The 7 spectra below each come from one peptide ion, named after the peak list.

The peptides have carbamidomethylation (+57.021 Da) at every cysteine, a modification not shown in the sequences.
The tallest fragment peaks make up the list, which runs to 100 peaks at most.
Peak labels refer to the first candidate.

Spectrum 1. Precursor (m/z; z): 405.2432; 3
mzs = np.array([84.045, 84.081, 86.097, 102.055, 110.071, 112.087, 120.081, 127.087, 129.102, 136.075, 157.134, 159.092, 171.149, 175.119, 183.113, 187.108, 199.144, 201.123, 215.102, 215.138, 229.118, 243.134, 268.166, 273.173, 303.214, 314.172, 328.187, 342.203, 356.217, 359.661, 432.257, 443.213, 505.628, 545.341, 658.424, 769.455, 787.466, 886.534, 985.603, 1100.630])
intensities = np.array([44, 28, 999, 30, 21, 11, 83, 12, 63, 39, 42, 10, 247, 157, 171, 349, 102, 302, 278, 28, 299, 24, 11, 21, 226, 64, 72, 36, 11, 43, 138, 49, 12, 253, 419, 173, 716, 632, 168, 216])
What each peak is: immonium L/I (86.097), y6 (787.466), y7 (886.534), y5 (658.424), internal DV-CO (187.108), a2 (201.123), b2 (229.118), internal DV (215.102), y4 (545.341), internal VV-CO (171.149), y2 (303.214), y9 (1100.630), y6-H2O (769.455), y8 (985.603), y1 (175.119), y3 (432.257), internal VV (199.144), b3 (328.187), internal DVV (314.172), internal DVVE (443.213), immonium E-H2O (84.045), internal VEL (342.203), immonium E (102.055), immonium K-NH3 (84.081), internal EL-CO (215.138), internal EL (243.134), y4++ (273.173), internal ELL (356.217), immonium R-NH3 (112.087)
Best hit: LDVVELLEKR (confident)
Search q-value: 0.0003; Protein's organism: Nematostella vectensis

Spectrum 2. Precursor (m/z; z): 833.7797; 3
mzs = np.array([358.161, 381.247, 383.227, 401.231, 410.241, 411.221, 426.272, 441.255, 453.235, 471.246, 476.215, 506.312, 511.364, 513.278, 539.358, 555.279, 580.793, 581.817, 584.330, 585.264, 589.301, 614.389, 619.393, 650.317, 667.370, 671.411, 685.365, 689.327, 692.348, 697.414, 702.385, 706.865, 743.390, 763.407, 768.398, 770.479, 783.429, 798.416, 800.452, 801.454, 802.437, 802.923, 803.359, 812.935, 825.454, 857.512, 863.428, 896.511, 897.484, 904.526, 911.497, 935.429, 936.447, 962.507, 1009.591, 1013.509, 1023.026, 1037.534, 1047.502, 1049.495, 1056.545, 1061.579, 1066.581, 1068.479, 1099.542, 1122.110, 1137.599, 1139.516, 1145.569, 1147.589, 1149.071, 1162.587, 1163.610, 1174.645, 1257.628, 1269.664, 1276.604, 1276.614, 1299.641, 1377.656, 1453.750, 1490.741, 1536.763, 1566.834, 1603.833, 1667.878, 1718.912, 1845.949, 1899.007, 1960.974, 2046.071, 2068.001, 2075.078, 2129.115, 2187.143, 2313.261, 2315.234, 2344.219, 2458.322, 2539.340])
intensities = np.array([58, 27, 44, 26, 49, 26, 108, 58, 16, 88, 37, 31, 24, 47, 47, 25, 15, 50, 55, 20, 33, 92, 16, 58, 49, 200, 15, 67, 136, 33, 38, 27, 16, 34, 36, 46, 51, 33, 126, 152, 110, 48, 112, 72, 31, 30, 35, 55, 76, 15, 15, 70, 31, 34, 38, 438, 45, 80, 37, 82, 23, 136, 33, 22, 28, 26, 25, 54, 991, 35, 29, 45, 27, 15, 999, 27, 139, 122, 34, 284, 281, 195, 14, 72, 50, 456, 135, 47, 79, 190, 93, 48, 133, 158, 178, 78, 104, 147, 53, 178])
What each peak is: y10 (1145.569), y12 (1377.656), y13 (1490.741), y17 (1960.974), y19 (2187.143), y6 (692.348), y11 (1276.614), b4 (426.272), y20 (2315.234), internal LLDE (471.246), y18++ (1037.534), y8 (935.429), y12++ (689.327), internal LDE (358.161), b8 (896.511), b7 (783.429), y14 (1603.833), y16 (1845.949), b5 (539.358), b9 (1009.591), a5 (511.364)
Best hit: ALQLLDEILITMPINEPRPHDA (confident)
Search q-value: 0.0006; Protein's organism: Nematostella vectensis

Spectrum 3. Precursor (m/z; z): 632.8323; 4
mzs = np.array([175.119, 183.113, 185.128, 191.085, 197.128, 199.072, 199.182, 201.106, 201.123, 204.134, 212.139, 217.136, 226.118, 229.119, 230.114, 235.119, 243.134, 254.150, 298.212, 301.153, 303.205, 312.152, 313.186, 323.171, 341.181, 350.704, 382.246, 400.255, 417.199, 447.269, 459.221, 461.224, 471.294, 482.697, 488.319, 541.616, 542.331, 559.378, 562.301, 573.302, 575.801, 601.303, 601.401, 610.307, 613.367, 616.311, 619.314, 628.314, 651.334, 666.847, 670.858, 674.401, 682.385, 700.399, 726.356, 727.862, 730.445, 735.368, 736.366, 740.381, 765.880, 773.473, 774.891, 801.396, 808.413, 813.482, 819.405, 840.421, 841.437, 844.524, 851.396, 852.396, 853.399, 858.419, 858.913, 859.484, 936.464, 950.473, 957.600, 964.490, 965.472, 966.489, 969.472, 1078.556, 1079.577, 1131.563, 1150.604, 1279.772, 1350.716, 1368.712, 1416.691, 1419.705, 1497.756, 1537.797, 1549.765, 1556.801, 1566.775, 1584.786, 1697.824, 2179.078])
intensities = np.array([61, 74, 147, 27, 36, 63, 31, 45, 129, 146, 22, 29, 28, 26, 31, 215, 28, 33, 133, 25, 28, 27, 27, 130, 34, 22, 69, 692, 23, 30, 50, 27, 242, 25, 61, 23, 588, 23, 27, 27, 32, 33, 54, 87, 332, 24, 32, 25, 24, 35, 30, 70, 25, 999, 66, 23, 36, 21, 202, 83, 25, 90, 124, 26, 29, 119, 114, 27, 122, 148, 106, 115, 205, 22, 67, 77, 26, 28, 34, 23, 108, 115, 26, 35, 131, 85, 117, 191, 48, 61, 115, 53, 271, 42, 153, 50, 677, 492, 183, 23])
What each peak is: y8 (700.399), y4 (400.255), b14-H2O (1566.775), y6 (542.331), b14 (1584.786), y7 (613.367), b13 (1497.756), y5 (471.294), b2 (235.119), b15-H2O (1697.824), y2 (204.134), internal LS (201.123), y9 (813.482), b10-H2O (1150.604), b16+++ (610.307), b13-H2O++ (740.381), internal LS-H2O (183.113), y4-H2O (382.246), b12 (1368.712), a14 (1556.801), b12-H2O (1350.716), internal PV (197.128), internal PVG (254.150), b10-H2O++ (575.801), b11-H2O++ (619.314), internal SAA (230.114), b4 (447.269), internal LE (243.134), b8-H2O (950.473), y3 (303.205), b5 (562.301), internal DL (229.119), y8-H2O (682.385), internal SAAA (301.153), b11++ (628.314), internal SSLE (417.199), b15++ (858.419), y8++ (350.704)
Best hit: HPLVDKYDLSSLESMISAAAPVGK (confident)
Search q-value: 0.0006

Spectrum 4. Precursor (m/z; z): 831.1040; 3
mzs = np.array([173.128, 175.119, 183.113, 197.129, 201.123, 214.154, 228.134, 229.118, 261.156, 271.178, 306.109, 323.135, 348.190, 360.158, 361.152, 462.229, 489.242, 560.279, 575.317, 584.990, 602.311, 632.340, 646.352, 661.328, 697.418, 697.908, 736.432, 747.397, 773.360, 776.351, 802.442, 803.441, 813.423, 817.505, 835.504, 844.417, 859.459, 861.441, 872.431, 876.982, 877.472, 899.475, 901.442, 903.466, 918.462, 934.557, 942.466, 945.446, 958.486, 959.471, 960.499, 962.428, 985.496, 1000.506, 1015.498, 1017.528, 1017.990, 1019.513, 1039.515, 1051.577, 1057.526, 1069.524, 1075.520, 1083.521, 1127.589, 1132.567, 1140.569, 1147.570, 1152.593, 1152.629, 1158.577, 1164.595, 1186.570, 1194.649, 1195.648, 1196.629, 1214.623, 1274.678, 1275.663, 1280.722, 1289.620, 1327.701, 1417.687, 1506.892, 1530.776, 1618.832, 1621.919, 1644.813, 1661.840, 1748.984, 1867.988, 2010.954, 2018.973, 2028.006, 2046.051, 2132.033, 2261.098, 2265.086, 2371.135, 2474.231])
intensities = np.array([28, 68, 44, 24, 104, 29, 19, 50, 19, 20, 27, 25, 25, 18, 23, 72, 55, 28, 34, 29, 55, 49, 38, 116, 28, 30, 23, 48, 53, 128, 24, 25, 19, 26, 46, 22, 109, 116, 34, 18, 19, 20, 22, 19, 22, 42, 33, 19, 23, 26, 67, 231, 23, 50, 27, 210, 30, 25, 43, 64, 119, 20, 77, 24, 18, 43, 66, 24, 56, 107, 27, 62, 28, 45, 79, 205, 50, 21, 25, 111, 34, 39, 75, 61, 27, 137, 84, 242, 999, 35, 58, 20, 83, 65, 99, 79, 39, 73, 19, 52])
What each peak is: y10 (1017.528), b12-H2O (1196.629), y8 (861.441), b2 (201.123), y4 (462.229), y9 (960.499), y11 (1164.595), y10-NH3 (1000.506), b12 (1214.623), y7 (747.397), b2-H2O (183.113), b13 (1327.701), y6 (646.352), y5 (575.317), a2 (173.128), y3 (348.190), y11-NH3 (1147.570), y8-NH3 (844.417), b9 (899.475), y2 (261.156), b11 (1127.589)
Best hit: LSEGIKDGVDLSLFGVNTAINSNK (confident)
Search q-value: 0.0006

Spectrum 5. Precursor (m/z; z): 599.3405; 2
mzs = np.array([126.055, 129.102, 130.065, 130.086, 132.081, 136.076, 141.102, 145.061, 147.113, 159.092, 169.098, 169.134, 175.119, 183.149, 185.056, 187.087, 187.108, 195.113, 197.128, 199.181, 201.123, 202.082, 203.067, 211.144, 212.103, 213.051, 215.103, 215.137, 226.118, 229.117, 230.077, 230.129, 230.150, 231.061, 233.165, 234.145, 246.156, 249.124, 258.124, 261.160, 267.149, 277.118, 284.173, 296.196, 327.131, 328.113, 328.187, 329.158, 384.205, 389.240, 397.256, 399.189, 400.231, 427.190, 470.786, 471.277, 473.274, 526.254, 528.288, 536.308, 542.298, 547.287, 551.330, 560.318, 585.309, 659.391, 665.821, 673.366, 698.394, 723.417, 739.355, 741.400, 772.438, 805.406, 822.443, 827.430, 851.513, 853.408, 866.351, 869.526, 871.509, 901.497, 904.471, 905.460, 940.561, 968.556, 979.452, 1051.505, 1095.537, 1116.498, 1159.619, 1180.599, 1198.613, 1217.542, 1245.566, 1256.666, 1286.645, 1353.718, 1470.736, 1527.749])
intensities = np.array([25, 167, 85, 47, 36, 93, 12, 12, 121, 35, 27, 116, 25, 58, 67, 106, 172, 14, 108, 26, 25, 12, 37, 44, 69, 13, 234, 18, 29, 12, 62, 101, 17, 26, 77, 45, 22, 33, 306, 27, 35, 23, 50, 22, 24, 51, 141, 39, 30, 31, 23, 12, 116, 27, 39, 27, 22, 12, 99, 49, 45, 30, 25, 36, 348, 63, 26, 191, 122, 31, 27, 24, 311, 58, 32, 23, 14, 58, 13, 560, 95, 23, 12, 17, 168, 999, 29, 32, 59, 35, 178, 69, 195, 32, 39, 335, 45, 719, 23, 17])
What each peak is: y7 (869.526), b2 (258.124), y8 (940.561), y1-H2O (129.102), y1 (147.113), a2 (230.129), immonium Y (136.076), y5 (659.391), y2 (284.173), y1-NH3 (130.086), b3 (329.158), y8++ (470.786), y4 (560.318), immonium W (159.092), y2-NH3 (267.149), y3 (397.256)
Best hit: AWAPLVYLHK (confident)
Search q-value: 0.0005; Protein's organism: Nematostella vectensis

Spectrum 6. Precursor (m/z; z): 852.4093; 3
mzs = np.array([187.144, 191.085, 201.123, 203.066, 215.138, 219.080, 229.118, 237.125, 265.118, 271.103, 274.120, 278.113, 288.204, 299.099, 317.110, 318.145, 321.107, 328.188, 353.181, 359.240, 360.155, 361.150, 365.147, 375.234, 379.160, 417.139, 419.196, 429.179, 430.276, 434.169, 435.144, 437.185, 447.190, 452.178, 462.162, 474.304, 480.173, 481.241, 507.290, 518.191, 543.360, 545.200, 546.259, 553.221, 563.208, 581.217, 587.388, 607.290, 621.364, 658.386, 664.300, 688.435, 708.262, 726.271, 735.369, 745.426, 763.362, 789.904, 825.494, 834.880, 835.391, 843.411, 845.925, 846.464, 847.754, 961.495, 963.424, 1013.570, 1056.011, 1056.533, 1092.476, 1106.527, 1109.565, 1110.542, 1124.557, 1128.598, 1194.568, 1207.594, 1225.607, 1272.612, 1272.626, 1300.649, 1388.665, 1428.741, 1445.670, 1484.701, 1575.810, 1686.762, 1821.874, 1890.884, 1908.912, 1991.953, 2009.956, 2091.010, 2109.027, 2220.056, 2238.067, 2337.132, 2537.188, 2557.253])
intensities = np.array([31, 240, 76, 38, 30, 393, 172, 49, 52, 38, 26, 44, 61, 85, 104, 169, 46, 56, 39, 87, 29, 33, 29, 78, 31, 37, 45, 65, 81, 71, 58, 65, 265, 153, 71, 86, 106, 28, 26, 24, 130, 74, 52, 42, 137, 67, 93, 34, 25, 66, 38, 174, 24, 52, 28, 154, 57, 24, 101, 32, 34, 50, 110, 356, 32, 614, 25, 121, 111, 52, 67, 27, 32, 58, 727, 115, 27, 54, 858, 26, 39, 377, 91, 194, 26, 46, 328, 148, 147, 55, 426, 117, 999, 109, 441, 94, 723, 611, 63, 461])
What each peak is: y18 (2009.956), y11-H2O (1225.607), y20 (2238.067), y21 (2337.132), y19 (2109.027), y17 (1908.912), b2 (219.080), y12 (1300.649), y14 (1575.810), b4 (447.190), a2 (191.085), y13 (1428.741), y6 (688.435), internal VE (229.118), b3 (318.145), y16 (1821.874), y9 (1013.570), y18-H2O (1991.953), y10 (1128.598), y15++ (845.925), y19-H2O (2091.010), y7 (825.494), y20-H2O (2220.056), y5 (587.388), y4 (474.304), y3 (375.234), internal VT (201.123), b4-H2O (429.179), y2 (288.204), y20-H2O++ (1110.542), internal VEV (328.188), y17-H2O (1890.884), b5 (546.259), a4 (419.196), internal DS (203.066), internal TI-CO (187.144), internal TI (215.138), y9++ (507.290)
Best hit: SMVEVTSMDFKGDDSTHTIVSLR (confident)
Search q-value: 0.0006; Protein's organism: Nematostella vectensis

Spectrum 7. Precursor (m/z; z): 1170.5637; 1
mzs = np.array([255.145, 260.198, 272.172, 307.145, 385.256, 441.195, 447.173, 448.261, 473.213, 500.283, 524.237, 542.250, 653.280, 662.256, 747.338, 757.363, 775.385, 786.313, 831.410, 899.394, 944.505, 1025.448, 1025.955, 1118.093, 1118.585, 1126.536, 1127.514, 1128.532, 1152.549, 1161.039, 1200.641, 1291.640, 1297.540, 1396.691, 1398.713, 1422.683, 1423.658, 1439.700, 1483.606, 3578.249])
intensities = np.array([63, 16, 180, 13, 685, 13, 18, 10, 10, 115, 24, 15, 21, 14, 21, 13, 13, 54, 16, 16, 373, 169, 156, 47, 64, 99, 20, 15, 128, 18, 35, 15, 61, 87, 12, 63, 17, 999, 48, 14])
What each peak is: y3 (385.256), y8 (944.505), y2 (272.172), precursor-H2O (1152.549), y4 (500.283), b7 (786.313), b5-H2O (524.237), b6-H2O (653.280), internal TTED (447.173), b8 (899.394), y7 (831.410), b5 (542.250), b4 (441.195)
Best hit: (pyro)-QDLTTEDIPR (confident)
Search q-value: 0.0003; Protein's organism: Nematostella vectensis

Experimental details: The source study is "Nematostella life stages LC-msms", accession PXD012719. Sample: Nematostella vectensis. Protease used: trypsin. These spectra were measured on Q Exactive. The software merged each recognised isotope cluster into one peak at charge 1.